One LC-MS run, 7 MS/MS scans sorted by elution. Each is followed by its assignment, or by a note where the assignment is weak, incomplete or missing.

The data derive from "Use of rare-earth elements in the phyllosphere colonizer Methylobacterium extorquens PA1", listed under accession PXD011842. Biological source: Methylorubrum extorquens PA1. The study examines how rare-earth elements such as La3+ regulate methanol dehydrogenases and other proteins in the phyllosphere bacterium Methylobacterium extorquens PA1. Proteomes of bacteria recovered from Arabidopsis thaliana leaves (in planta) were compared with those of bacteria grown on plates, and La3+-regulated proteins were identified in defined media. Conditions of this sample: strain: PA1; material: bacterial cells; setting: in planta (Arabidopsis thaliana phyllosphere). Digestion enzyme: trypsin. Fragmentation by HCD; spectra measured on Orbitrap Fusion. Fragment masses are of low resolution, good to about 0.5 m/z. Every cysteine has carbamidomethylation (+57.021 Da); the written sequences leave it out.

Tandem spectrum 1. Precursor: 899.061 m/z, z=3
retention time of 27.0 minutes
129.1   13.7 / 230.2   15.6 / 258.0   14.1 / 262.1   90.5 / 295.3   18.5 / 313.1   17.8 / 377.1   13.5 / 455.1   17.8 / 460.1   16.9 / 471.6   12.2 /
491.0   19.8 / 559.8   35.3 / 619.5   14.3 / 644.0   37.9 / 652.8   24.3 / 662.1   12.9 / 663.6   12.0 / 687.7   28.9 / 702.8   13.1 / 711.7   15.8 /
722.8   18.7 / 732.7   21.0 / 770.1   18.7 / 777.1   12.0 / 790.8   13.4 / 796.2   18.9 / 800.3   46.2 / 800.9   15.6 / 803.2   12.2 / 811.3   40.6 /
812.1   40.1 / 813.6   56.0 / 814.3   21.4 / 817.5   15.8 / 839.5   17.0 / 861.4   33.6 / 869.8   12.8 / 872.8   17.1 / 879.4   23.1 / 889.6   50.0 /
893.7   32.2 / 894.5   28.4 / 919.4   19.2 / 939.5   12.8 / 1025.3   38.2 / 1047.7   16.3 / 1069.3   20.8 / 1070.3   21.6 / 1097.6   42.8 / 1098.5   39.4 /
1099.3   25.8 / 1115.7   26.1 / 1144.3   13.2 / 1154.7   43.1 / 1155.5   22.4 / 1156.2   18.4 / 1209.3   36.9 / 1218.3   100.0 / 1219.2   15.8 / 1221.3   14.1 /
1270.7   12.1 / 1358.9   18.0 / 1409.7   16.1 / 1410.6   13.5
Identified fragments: no ion series assigned
Suggested sequence: no peptide assigned
Observed mass: 2694.161 Da

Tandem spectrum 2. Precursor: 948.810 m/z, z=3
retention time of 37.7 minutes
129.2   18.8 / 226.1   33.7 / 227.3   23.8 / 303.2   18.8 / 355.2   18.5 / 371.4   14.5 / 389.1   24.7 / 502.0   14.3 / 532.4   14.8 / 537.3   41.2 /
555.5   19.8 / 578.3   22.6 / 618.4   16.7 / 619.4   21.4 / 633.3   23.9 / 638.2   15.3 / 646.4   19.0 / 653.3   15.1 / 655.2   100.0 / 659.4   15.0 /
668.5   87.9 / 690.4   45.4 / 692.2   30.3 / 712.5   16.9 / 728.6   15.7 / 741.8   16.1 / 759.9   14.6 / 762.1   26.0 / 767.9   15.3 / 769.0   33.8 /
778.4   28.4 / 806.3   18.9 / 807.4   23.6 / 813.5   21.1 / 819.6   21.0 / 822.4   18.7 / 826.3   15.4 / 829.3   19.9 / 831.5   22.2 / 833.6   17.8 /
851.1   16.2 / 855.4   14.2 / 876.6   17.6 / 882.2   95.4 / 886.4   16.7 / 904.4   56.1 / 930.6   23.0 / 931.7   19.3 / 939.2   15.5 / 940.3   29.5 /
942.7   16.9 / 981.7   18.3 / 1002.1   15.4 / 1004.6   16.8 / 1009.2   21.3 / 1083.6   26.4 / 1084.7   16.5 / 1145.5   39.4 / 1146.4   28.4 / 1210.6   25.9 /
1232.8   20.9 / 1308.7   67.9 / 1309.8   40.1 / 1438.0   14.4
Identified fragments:
| m/z | ion |
|---|---|
| 129.2 | y1-H2O |
| 532.4 | y5 |
| 537.3 | b5-H2O |
| 555.5 | b5 |
| 655.2 | y12^2+ |
| 690.4 | y7 |
| 819.6 | y8 |
| 882.2 | y26^3+ |
| 942.7 | prec-H2O^3+ |
| 1083.6 | y10 |
| 1084.7 | y10 13C |
| 1145.5 | y23^2+ |
| 1308.7 | y12 |
| 1309.8 | y12 13C |
Suggested sequence: EAPKEPAPAKTESAGAPQTYESAITNGK picked at isotope +1
Chance of being right: 0.90
Next best: n/a
Elemental formula: C122H195N33O45
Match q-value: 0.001
Observed mass: 2843.408 Da (M+1 peak)

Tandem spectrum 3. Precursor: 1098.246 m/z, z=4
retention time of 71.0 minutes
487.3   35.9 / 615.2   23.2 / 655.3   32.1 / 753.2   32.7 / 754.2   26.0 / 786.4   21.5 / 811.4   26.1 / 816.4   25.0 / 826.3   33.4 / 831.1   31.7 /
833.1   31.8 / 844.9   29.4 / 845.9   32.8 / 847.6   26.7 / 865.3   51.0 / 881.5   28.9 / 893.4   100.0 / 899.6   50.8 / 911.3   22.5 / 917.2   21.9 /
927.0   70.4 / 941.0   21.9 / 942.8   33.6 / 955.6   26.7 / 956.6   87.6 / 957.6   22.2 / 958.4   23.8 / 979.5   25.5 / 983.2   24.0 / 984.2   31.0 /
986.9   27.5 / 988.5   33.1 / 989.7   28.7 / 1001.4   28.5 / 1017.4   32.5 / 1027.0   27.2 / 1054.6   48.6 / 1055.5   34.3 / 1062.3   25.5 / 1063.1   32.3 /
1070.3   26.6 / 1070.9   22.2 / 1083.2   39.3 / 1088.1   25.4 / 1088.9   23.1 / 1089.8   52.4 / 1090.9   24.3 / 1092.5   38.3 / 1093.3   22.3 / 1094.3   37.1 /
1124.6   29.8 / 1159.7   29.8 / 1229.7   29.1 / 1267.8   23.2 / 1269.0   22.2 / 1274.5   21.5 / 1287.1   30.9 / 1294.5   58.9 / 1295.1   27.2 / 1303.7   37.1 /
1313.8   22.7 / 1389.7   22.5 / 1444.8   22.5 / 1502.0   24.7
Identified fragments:
| m/z | ion |
|---|---|
| 615.2 | y12^2+ |
| 655.3 | y6 |
| 786.4 | y7 |
| 881.5 | y8-H2O |
| 899.6 | y8 |
| 956.6 | y9 |
| 957.6 | y9 13C |
| 1124.6 | y11-H2O or y21-H2O^2+ |
| 1229.7 | y12 |
| 1389.7 | y13 |
Suggested sequence: NSLHPIQEAFVEHDAFQCGYCTPGQLCSSVGLMNEGHAK picked at isotope +1
Chance of being right: 0.90
Next best: n/a
Elemental formula: C187H282N54O61S4
Observed mass: 4388.955 Da (M+1 peak)

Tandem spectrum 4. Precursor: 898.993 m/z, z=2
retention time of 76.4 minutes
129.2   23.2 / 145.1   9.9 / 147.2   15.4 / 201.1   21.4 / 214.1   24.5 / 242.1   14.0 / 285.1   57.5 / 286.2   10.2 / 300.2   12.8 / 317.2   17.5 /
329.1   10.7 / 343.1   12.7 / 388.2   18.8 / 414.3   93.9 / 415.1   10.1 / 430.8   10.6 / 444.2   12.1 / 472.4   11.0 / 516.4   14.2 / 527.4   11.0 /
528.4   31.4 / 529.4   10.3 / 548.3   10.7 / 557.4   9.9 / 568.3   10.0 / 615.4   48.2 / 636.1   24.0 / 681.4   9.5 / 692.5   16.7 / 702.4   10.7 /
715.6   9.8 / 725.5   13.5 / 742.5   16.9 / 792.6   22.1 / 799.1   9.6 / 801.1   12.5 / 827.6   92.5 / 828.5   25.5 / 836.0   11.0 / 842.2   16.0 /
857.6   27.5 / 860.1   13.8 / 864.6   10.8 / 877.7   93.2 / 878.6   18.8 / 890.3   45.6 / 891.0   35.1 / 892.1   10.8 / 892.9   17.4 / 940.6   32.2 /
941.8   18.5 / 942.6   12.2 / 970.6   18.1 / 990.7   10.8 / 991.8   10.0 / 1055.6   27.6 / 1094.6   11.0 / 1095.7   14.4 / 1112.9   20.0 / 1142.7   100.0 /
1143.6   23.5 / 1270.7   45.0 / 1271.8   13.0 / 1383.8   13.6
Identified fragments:
| m/z | ion |
|---|---|
| 129.2 | y1-H2O |
| 147.2 | y1 |
| 214.1 | b2 |
| 285.1 | b3 |
| 300.2 | y3-NH3 |
| 317.2 | y3 |
| 388.2 | y4 |
| 414.3 | b4 |
| 415.1 | b4 13C |
| 516.4 | y5 |
| 527.4 | b5 |
| 528.4 | y10^2+ |
| 615.4 | y6 |
| 636.1 | y12^2+ |
| 692.5 | y13^2+ |
| 725.5 | b7-NH3 |
| 742.5 | b7 |
| 792.6 | y15^2+ |
| 827.6 | y8 |
| 828.5 | y8 13C |
| 842.2 | y16^2+ |
| 857.6 | b8 |
| 890.3 | prec-H2O^2+ |
| 940.6 | y9 |
| 941.8 | y9 13C |
| 970.6 | b9 |
| 1055.6 | y10 |
| 1142.7 | y11 |
| 1143.6 | y11 13C |
| 1270.7 | y12 |
| 1271.8 | y12 13C |
| 1383.8 | y13 |
Suggested sequence: [Carbamyl]-AVAELKSDIPDVQAGIK
Chance of being right: 0.85
Next best: other (confidence 0.15)
Elemental formula: C78H133N21O27
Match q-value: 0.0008
Observed mass: 1795.971 Da

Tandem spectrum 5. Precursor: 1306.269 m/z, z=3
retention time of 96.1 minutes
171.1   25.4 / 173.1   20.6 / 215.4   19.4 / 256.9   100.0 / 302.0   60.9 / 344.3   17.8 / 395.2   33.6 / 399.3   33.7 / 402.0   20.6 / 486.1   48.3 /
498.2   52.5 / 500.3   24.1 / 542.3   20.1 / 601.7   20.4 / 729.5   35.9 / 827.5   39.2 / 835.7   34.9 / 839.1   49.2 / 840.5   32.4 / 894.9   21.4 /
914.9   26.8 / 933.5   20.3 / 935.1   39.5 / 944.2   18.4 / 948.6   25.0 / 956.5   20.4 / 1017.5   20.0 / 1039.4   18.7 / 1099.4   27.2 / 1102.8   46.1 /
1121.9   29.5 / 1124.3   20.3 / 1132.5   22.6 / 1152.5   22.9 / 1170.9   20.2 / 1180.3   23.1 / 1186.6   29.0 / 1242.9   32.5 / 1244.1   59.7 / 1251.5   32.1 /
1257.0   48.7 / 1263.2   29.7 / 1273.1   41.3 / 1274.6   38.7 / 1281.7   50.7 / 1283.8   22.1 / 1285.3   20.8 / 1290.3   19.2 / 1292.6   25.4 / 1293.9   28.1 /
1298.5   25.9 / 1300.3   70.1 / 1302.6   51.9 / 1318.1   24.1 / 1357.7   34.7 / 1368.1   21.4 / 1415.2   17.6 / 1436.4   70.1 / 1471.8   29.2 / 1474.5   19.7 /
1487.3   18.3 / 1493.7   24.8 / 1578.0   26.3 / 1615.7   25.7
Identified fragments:
| m/z | ion |
|---|---|
| 171.1 | b2 |
| 395.2 | y3 |
| 500.3 | y8^2+ |
| 542.3 | y4 |
| 827.5 | y6 |
| 914.9 | y15^2+ |
| 1102.8 | b20^2+ |
| 1121.9 | y18^2+ |
| 1186.6 | b12-H2O |
| 1357.7 | y11 |
| 1436.4 | y24^2+ |
| 1493.7 | y25^2+ |
| 1615.7 | y27^2+ |
Suggested sequence: VAMLTTADQDGTLNSRPMWN[Deamidated]NEIDENGDVWFFTK
Chance of being right: 0.30
Next best: VAMLTTADQDGTLNSRPMWNN[Deamidated]EIDENGDVWFFTK (confidence 0.25); VAMLTTADQDGTLNSRPMWNNEIDEN[Deamidated]GDVWFFTK (confidence 0.25); VAMLTTADQDGTLN[Deamidated]SRPMWNNEIDENGDVWFFTK (confidence 0.05); other (confidence 0.15)
Protein match: Putative general stress protein (BK022_09425, A0A1S1PA54)
Observed mass: 3915.785 Da

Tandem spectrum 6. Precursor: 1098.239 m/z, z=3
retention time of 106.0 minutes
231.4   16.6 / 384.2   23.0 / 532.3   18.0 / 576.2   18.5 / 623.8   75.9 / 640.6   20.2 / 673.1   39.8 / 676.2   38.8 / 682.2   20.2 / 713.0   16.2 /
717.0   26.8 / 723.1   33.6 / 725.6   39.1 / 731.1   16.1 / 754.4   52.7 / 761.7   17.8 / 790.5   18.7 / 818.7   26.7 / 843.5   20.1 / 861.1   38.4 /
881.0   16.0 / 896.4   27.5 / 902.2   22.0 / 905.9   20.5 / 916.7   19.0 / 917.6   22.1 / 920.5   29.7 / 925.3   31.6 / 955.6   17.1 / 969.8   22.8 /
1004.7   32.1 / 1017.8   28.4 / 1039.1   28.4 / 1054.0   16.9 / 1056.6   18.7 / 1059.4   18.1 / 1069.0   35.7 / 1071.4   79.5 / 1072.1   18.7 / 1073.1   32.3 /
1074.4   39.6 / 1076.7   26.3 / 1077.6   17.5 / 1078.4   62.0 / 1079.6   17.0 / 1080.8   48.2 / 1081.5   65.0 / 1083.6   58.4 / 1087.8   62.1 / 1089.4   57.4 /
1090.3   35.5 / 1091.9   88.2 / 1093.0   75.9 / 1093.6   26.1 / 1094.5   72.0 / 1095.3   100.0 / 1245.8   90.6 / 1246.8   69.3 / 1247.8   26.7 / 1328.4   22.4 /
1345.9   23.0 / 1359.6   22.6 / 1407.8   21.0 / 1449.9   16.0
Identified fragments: no ion series assigned
Suggested sequence: unidentified
Observed mass: 3291.695 Da

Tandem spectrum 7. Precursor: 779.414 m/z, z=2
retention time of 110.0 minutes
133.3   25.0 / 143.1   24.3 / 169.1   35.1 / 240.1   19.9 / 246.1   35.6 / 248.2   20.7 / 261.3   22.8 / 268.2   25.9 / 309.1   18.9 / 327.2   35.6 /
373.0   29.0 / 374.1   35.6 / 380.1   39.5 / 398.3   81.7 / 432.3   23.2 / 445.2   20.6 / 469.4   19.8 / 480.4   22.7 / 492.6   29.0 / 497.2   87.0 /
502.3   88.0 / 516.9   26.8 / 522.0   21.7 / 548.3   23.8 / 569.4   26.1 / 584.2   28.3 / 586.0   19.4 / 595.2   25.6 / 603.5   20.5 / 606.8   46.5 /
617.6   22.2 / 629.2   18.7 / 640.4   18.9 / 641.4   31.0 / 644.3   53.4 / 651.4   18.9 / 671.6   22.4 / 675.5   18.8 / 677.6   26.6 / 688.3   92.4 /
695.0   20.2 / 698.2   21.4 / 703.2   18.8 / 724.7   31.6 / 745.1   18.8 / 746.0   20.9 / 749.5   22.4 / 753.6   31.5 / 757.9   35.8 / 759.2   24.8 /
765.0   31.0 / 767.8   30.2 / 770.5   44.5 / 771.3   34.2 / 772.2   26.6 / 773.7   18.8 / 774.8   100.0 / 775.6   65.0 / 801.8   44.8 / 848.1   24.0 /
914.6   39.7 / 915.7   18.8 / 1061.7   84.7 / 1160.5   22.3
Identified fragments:
| m/z | ion |
|---|---|
| 246.1 | y2 |
| 309.1 | b3-H2O |
| 327.2 | b3 |
| 374.1 | y3 |
| 380.1 | b4-H2O |
| 398.3 | b4 |
| 445.2 | y4 |
| 469.4 | a5 |
| 497.2 | b5 |
| 502.3 | y5 |
| 644.3 | b6 |
| 688.3 | y6 |
| 770.5 | prec-H2O^2+ |
| 771.3 | prec-NH3^2+ |
| 801.8 | y7 |
| 914.6 | y8 |
| 915.7 | y8 13C |
| 1061.7 | y9 |
| 1160.5 | y10 |
Suggested sequence: [Carbamyl]-DAPAVFLLWGAQAR
Chance of being right: 0.85
Next best: other (confidence 0.15)
Elemental formula: C72H108N20O19
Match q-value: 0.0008
Protein match: Uracil-DNA glycosylase (ung, B7KUA9)
Observed mass: 1556.813 Da